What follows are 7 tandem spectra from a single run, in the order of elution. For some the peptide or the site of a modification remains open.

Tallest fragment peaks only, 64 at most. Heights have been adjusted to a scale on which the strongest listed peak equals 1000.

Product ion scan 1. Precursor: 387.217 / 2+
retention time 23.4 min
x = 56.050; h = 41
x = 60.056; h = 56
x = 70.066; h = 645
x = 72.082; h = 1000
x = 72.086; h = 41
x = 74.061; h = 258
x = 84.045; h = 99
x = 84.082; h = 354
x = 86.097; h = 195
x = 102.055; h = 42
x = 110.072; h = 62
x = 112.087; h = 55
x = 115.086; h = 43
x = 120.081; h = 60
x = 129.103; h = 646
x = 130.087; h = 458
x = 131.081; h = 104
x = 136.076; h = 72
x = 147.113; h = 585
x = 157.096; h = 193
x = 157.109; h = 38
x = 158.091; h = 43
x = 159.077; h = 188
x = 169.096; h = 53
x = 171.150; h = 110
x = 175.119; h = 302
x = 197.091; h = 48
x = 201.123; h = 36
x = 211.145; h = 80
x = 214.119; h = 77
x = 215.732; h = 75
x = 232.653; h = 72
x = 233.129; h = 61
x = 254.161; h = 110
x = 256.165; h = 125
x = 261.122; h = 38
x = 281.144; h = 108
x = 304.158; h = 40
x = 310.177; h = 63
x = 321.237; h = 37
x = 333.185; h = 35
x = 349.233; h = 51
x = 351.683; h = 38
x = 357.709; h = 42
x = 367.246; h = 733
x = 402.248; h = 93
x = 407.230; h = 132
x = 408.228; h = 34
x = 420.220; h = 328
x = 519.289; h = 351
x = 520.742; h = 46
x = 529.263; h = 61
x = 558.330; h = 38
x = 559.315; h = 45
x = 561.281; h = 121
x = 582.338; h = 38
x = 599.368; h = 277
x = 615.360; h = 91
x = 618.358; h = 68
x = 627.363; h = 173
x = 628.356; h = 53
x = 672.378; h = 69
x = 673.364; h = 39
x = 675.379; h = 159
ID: TGGGVLNR - 75%
Observed mass: 772.419 Da
Fragment ions: immonium V 72.08 | a1 74.06 | immonium L/I 86.10 | immonium R-NH3 112.09 | a2 131.08 | y1-H2O 157.11 | y1-NH3 158.09 | b2 159.08 | y1 175.12 | int(GGV) 214.12 | y3 402.25 | y6 615.36 | y7 672.38

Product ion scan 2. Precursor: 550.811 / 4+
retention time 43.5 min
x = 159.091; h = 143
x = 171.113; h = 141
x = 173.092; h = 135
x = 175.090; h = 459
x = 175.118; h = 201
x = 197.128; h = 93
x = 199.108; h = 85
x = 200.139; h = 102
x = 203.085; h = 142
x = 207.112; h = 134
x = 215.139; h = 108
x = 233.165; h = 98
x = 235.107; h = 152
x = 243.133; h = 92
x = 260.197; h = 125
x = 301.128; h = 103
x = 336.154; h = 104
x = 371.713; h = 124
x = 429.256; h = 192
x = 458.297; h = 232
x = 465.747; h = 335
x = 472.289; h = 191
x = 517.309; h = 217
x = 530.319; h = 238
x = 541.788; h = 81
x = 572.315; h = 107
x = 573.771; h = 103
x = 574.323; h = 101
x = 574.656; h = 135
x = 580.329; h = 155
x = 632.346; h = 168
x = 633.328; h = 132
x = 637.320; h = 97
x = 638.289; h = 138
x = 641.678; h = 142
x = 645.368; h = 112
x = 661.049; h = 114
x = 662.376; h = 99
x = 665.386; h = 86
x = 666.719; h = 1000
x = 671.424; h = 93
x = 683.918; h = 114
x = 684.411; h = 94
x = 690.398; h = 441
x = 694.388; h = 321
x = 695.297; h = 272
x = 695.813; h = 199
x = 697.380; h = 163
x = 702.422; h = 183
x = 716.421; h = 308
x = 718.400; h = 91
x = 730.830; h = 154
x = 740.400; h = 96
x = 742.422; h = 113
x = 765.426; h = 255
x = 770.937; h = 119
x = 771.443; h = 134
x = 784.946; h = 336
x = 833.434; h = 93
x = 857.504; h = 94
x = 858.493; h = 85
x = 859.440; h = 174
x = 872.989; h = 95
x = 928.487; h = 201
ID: MAPRPTQLLRPAVHC(pam)PTIK - 40%
Observed mass: 2199.215 Da
Fragment ions: a2 175.09 | b2 203.09 | y2 260.20 | y4 458.30 | b10-NH3 2+ 574.32 | y5 632.35 | y17 3+ 666.72 | y18 3+ 690.40 | b13 2+ 716.42 | b14 2+ 784.95

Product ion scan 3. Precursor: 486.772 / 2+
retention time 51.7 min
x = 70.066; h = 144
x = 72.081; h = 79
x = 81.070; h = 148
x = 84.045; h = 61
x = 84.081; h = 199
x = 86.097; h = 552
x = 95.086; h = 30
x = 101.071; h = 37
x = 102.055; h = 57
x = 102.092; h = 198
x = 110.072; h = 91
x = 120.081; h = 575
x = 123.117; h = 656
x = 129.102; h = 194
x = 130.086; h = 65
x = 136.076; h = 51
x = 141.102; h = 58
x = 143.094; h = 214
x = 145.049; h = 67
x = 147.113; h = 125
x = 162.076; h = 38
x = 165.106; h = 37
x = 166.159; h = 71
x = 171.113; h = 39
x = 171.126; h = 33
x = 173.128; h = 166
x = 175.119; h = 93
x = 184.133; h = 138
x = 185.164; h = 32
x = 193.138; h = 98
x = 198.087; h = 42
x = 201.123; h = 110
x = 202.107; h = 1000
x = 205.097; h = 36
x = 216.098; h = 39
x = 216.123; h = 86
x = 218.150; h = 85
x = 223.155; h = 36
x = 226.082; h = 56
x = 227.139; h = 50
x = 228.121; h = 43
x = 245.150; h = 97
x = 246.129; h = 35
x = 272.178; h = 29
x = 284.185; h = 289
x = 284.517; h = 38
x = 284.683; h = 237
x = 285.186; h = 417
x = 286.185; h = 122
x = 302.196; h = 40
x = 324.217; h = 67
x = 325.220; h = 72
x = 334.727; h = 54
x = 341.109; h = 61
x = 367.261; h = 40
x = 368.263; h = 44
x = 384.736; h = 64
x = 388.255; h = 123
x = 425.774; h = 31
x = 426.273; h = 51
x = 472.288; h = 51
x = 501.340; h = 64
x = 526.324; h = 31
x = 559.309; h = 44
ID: ENDLIGLAK - 75%
Observed mass: 971.529 Da
Fragment ions: immonium E-H2O 84.05 | immonium K-NH3 84.08 | immonium L/I 86.10 | a1 102.06 | y1-H2O 129.10 | y1-NH3 130.09 | y1 147.11 | y2-NH3 201.12 | a2 216.10 | y2 218.15 | b2-H2O 226.08 | b3-H2O 341.11 | y4 388.26 | y5 501.34

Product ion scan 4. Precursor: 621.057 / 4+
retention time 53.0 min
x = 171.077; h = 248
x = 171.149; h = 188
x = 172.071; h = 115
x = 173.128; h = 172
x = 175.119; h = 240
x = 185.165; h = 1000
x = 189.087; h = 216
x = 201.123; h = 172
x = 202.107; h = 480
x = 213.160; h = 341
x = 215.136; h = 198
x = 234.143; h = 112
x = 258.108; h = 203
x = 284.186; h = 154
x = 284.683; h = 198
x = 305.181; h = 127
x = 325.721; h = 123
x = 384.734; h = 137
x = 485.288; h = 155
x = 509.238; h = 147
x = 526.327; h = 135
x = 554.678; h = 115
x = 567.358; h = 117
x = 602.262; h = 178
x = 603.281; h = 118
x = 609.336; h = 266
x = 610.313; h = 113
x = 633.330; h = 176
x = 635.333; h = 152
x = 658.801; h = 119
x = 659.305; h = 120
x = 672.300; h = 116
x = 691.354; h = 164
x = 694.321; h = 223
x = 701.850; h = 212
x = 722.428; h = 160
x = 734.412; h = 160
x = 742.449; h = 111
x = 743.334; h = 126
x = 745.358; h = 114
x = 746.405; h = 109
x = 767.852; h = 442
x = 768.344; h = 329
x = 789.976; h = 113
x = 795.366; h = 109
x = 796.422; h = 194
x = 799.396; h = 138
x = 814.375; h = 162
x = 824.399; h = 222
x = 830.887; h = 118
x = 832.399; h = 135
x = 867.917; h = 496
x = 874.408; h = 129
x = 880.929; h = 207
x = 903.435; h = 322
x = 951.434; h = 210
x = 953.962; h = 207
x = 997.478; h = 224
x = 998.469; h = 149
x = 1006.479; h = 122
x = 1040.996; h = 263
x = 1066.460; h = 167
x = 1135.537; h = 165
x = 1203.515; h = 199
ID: IVSTSSTASLFALHDHAAYC(pam)TSK - 70%
Observed mass: 2480.199 Da
Fragment ions: int(ST-H2O) 171.08 | int(SL-CO) 173.13 | a2 185.17 | int(ST) 189.09 | int(SL) 201.12 | b2 213.16 | y2 234.14 | y4 509.24 | y10 2+ 602.26 | y11 2+ 658.80 | y11 2+ isotope 659.31 | y5 672.30 | y12 2+ 694.32 | y6 743.33 | y13 2+ 767.85 | y7 814.38 | y14 2+ 824.40 | y15 2+ 867.92 | y16 2+ 903.44 | y8 951.43 | y17 2+ 953.96 | y18 2+ 997.48 | y19 2+ 1041.00 | y9 1066.46 | y10 1203.52

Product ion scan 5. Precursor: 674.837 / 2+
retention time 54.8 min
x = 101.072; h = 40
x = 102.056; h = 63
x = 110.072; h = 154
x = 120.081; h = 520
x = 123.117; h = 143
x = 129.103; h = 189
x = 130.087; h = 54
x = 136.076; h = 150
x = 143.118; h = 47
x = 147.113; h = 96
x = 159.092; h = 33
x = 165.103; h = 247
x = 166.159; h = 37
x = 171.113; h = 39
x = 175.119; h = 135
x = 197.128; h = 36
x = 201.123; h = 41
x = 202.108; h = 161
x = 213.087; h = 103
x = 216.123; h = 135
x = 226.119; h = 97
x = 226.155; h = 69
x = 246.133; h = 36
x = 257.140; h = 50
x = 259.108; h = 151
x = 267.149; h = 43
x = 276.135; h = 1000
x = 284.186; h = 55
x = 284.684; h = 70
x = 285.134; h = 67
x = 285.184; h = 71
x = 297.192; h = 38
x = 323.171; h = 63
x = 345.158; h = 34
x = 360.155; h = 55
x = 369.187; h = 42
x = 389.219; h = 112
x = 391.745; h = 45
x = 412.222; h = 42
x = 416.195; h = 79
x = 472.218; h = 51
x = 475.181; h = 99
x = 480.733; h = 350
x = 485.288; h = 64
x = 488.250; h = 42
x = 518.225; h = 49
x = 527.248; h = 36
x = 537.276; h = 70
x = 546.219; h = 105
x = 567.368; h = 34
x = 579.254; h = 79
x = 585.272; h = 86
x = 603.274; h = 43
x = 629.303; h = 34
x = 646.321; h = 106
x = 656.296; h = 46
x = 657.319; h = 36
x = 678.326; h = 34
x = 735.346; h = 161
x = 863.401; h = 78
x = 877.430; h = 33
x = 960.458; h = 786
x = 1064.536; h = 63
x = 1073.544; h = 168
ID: FQLPQGVTC(cam)E(me)R - 90%
PTMs: carbamidomethylation on C9 and methylation on E10
Cleavages seen: 7 of 10
Observed mass: 1347.659 Da
Order not shown by the fragments: F1-Q2, T8-E10
Fragment ions: immonium Q 101.07 | immonium F 120.08 | y1 175.12 | int(VT) 201.12 | int(PQ) 226.12 | b2-NH3 259.11 | b2 276.14 | b3 389.22 | y8-NH3 2+ 472.22 | y8 2+ 480.73 | y9 2+ 537.28 | y4 579.25 | y5 678.33 | y6 735.35 | y7 863.40 | y8 960.46 | y9 1073.54

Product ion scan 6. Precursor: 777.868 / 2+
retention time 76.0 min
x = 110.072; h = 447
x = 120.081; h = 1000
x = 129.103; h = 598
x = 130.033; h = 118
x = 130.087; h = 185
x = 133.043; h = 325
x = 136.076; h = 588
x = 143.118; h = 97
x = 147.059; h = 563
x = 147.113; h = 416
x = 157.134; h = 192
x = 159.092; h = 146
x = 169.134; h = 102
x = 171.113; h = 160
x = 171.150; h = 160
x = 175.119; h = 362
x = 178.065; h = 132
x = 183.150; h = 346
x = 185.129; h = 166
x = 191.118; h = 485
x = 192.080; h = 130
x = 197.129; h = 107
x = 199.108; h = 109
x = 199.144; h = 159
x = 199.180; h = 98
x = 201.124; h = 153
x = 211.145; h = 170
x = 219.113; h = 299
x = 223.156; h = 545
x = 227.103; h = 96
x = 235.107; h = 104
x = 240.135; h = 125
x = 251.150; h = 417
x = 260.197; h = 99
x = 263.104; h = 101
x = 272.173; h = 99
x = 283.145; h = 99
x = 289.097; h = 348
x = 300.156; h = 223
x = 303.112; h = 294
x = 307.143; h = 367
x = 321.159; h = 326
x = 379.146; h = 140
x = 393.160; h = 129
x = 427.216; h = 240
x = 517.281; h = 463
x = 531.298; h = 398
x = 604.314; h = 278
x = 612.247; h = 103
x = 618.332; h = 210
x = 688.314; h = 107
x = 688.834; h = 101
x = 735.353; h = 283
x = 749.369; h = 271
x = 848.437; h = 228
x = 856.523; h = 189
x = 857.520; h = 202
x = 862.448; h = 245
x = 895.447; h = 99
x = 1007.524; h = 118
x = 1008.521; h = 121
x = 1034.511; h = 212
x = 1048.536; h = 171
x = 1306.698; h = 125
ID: AFC(pam)QWIMSPIC(cam)K - 90%
PTMs: propionamide on C3 and carbamidomethylation on C11
Cleavages seen: 9 of 11
Taxon: Ectocarpus siliculosus
Observed mass: 1553.721 Da
Order not shown by the fragments: A1-F2, P9-I10
Fragment ions: immonium F 120.08 | y1-H2O 129.10 | y1-NH3 130.09 | immonium C(cam) 133.04 | y1 147.11 | immonium W 159.09 | a2 191.12 | b2 219.11 | y2 307.14 | b3 393.16 | y4 517.28 | y5 604.31 | y6 735.35 | y7 848.44 | y8 1034.51

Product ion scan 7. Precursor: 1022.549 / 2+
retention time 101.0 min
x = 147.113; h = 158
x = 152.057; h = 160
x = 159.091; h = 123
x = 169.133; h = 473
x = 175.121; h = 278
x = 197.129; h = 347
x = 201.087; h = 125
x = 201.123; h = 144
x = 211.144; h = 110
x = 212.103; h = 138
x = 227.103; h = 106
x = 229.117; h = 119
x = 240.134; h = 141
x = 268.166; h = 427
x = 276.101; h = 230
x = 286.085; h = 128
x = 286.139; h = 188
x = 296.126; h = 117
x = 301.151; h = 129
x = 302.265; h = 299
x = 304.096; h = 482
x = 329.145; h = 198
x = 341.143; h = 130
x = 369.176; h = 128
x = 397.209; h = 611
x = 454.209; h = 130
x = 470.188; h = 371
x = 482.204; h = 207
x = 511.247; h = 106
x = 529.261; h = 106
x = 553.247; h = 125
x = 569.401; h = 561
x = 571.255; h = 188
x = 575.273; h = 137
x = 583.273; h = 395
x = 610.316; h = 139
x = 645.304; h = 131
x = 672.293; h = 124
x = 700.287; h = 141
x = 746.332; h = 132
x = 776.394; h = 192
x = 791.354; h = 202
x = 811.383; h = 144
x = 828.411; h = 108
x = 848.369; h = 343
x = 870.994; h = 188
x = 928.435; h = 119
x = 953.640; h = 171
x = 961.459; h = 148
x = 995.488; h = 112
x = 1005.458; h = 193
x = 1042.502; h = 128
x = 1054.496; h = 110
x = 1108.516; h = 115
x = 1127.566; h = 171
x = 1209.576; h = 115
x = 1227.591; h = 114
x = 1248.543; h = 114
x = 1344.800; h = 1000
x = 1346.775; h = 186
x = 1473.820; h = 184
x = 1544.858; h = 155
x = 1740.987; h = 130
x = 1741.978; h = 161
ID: E(me)C(cam)PVAEPYMASLLPIVLK - 40%
Observed mass: 2043.083 Da
Fragment ions: y1 147.11 | int(PVA) 268.17 | a2 276.10 | b2-H2O 286.09 | b2 304.10 | int(PVAE) 397.21 | b4-H2O 482.20 | b5-H2O 553.25 | y5 569.40 | b5 571.26 | b6 700.29 | y16 2+ 870.99 | y9 953.64 | y12 1344.80 | y13 1473.82 | y14 1544.86 | y16 1740.99 | y16 isotope 1741.98

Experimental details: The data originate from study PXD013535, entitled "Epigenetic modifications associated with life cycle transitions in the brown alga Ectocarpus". Source organism: Ectocarpus siliculosus. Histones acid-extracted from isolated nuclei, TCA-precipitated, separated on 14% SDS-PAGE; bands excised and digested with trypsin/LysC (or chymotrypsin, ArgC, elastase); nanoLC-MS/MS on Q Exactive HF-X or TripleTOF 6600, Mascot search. Recorded for this sample: strain: Ec32; material: histones from isolated nuclei; extract: acid-extracted histones, SDS-PAGE gel band, protease digest. Proteins were proteolysed with trypsin. Fragment spectra were generated by HCD and measured on Q Exactive HF-X.